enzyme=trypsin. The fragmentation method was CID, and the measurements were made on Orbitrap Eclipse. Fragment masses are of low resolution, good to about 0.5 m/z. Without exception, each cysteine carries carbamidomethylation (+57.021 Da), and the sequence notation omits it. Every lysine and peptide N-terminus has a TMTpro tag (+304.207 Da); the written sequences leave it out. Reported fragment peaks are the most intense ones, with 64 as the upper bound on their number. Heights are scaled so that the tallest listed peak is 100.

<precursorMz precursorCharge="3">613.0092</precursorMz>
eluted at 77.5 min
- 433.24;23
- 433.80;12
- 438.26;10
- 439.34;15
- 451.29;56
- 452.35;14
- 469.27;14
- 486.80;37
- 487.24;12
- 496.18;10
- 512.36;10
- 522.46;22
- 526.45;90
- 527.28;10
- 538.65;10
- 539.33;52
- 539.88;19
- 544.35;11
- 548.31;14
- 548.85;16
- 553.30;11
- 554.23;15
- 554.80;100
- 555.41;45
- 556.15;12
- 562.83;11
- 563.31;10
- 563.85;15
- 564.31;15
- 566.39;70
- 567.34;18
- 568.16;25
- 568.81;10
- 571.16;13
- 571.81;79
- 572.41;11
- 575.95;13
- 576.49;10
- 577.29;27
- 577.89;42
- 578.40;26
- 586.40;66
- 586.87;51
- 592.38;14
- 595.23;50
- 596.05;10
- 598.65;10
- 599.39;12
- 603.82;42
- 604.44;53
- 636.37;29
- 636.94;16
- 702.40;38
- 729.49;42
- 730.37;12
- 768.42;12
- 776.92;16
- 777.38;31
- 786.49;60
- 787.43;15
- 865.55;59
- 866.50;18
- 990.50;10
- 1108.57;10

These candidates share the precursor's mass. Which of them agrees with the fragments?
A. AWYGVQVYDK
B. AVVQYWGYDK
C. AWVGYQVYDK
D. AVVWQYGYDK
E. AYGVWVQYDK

AVVQYWGYDK, candidate B. Matched fragment ions of the b and y series: 5 for A, 9 for B, 5 for C, 6 for D and 7 for E.

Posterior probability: 0.99
Assignments:
451.29	y1
566.39	y2
729.49	y3
786.49	y4
486.80	y5^2+
702.40	b4
865.55	b5
526.45	b6^2+
1108.57	b7
554.80	b7^2+
636.37	b8^2+
768.42	y4-18
452.35	y1 iso1
567.34	y2 iso1
730.37	y3 iso1
787.43	y4 iso1
866.50	b5 iso1